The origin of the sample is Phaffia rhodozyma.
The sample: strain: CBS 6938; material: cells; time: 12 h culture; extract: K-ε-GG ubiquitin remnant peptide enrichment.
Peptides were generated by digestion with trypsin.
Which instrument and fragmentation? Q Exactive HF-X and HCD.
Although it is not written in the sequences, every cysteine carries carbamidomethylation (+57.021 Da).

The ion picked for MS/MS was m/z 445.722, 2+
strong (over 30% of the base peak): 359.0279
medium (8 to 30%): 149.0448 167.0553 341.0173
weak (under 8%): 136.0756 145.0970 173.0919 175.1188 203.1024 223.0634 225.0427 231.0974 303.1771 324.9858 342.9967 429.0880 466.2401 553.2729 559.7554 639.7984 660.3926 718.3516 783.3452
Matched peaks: 175.1188 y1, 718.3516 y5, 145.0970 a2, 173.0919 b2
Candidate sequences:
  TAWVEER: fairly high
Mods: none | Elemental formula: C39H59N11O13 | Bonds covered: 2 of 6 | Protein match: Pinin/SDK/MemA protein (A0A0F7SIL7) | Residues: 255-261 | Stretches of unproven order: T1-A2, W3-E6